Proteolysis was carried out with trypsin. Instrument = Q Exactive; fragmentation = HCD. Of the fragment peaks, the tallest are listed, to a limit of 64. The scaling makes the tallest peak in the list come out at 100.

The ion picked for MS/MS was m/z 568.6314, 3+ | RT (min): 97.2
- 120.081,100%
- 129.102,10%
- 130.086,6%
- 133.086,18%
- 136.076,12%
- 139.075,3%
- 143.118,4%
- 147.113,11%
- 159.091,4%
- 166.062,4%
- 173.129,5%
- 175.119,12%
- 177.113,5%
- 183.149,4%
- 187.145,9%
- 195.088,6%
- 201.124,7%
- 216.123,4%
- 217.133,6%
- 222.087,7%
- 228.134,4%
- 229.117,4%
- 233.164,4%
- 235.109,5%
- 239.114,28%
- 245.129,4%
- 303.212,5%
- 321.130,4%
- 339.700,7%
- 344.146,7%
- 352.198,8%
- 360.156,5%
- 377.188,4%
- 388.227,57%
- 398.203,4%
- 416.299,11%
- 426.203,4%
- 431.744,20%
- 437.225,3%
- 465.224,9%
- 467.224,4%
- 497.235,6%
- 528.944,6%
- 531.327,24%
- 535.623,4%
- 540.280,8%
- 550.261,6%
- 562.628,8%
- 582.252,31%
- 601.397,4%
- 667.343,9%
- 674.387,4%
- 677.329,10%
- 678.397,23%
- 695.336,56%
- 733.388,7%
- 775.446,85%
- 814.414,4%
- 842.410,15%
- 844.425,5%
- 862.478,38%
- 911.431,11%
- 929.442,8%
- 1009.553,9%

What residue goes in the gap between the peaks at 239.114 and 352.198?
The gap amounts to 113.084; the matching residue is leucine or isoleucine (L/I) at residue mass 113.084.

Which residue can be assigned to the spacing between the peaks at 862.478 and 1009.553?
The match is phenylalanine (F): gap 147.075, residue mass 147.068.

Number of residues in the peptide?
14 residues in total.

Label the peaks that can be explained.
120.08 = immonium F; 175.12 = y(1); 201.12 = LD-28 internal; 217.13 = PF-28 internal; 229.12 = LD internal; 235.11 = FS internal; 239.11 = b(2); 245.13 = PF internal; 303.21 = y(2); 339.70 = y(5)(2+); 344.15 = LDD internal; 352.20 = b(3); 360.16 = PFD internal; 388.23 = y(6)(2+); 416.30 = y(3); 431.74 = y(7)(2+); 465.22 = b(8)(2+); 467.22 = b(4); 531.33 = y(4); 562.63 = precursor-18(3+); 582.25 = b(5); 667.34 = a(6); 677.33 = b(6)-18; 678.40 = y(5); 695.34 = b(6); 733.39 = y(12)(2+); 775.45 = y(6); 814.41 = a(7); 842.41 = b(7); 862.48 = y(7); 911.43 = b(8)-18; 929.44 = b(8); 1009.55 = y(8)

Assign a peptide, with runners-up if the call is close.
THLDDIFSPFDLKR
Certainty: near certain, 99%

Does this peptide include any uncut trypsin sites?
n = 1; after K13.

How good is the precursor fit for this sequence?
Since the calculated m/z is 568.6299, the error works out to +2.6 ppm.

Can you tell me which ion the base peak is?
The ion at m/z 120.081 is immonium F, corresponding to the immonium ion of phenylalanine.